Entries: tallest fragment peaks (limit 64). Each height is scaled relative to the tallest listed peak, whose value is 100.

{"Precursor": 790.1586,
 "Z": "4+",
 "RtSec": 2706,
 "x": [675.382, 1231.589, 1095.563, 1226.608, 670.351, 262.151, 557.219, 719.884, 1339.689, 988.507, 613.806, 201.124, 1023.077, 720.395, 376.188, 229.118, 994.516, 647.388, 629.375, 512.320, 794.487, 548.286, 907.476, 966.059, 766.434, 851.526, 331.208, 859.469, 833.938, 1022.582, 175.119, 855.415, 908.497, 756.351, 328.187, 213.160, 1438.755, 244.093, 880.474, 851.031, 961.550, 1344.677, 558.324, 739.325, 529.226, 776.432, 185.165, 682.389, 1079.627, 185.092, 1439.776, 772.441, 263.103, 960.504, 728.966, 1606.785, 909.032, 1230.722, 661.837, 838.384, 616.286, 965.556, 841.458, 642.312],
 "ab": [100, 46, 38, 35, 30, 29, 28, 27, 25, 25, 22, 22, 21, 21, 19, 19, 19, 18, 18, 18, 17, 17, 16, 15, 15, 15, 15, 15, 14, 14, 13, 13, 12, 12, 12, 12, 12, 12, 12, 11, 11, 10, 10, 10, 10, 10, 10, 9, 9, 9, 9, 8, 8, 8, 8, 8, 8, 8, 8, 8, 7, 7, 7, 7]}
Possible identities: {"LRELYPSEQDLFDIVLMTNNHAQVGVR": "99%"}
Mods: none
Elemental formula: C139H221N39O43S
Calculated mass: 3156.6026 Da
Explained intensity: 71%
Cleavages seen: 19 of 26
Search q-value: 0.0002
Observed mass: 3156.605 Da
Stretches of unproven order: L1-L4, Q9-D10, A22-V24, G25-V26
Ion assignments: {"y1": 175.119, "y3": 331.208, "y6": 629.375, "y7": 766.434, "y8": 880.474, "y9": 994.516, "y10": 1095.563, "y10^2": 548.286, "y11": 1226.608, "y11^2": 613.806, "y12": 1339.689, "y12^2": 670.351, "y13": 1438.755, "y13^2": 719.884, "y14^2": 776.432, "y15^2": 833.938, "y16^2": 907.476, "b4": 512.320, "b5": 675.382, "b6": 772.441, "b7": 859.469, "b8": 988.507, "b10": 1231.589, "b11": 1344.677, "b13": 1606.785, "y12-NH3^2": 661.837, "b7-H2O": 841.458, "a5": 647.388, "int. PS": 185.092, "int. IV-CO": 185.165, "int. DL-CO": 201.124, "int. IV": 213.160, "int. DL": 229.118, "int. QD": 244.093, "int. FD": 263.103, "int. DIV": 328.187, "int. DLF": 376.188, "int. PSEQD": 557.219}

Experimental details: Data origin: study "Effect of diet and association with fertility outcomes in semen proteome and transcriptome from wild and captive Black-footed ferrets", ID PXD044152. Species: Mustela nigripes. Semen from wild and captive black-footed ferrets kept on different diets (wild prairie dog diet, control horsemeat diet, vitamin E supplemented diet, carcass diet) was profiled by proteomics and transcriptomics to explore links between diet, captivity and fertility. For proteomics, semen from animals of the same diet group was pooled because protein amounts were small. Conditions of this sample: material: semen (pooled by diet group); method: C18 nanoLC 60 min, Orbitrap Exploris 480, data-dependent acquisition. Digested with trypsin.